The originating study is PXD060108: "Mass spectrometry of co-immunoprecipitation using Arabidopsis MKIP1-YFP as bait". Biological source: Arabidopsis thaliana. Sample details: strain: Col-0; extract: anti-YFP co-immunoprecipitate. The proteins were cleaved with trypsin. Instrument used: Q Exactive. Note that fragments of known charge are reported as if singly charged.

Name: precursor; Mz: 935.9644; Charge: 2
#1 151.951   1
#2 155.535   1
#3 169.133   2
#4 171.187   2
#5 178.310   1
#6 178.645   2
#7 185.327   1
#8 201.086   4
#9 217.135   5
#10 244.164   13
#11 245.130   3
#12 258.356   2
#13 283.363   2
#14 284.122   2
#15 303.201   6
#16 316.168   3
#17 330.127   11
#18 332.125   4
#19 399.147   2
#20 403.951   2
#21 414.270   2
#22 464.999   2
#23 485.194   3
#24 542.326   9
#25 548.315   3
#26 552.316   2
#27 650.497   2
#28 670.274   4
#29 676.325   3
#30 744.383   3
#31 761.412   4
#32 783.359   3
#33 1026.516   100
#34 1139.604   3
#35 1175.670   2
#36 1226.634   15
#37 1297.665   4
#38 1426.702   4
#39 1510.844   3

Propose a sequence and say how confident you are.
LMAEEASLPNASDQGLPK 0.99

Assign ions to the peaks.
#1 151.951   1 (?)
#2 155.535   1 (?)
#3 169.133   2 (?)
#4 171.187   2 (?)
#5 178.310   1 (?)
#6 178.645   2 (?)
#7 185.327   1 (?)
#8 201.086   4 (int AE)
#9 217.135   5 (a2)
#10 244.164   13 (y2)
#11 245.130   3 (b2)
#12 258.356   2 (?)
#13 283.363   2 (?)
#14 284.122   2 (?)
#15 303.201   6 (?)
#16 316.168   3 (b3)
#17 330.127   11 (int AEE)
#18 332.125   4 (int MAE)
#19 399.147   2 (?)
#20 403.951   2 (?)
#21 414.270   2 (y4)
#22 464.999   2 (?)
#23 485.194   3 (int PNASD)
#24 542.326   9 (y5)
#25 548.315   3 (?)
#26 552.316   2 (?)
#27 650.497   2 (?)
#28 670.274   4 (?)
#29 676.325   3 (?)
#30 744.383   3 (y7)
#31 761.412   4 (?)
#32 783.359   3 (?)
#33 1026.516   100 (y10)
#34 1139.604   3 (y11)
#35 1175.670   2 (?)
#36 1226.634   15 (y12)
#37 1297.665   4 (y13)
#38 1426.702   4 (y14)
#39 1510.844   3 (?)

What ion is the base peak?
The peak at m/z 1026.516 comes from y10, that is, the last 10 residues (PNASDQGLPK), charge 1+.

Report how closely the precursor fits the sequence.
From the calculated m/z, 935.9644, an error of 0.0 ppm follows.

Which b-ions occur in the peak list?
b2 and b3.

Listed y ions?
y2, y4, y5, y7, y10, y11, y12, y13 and y14.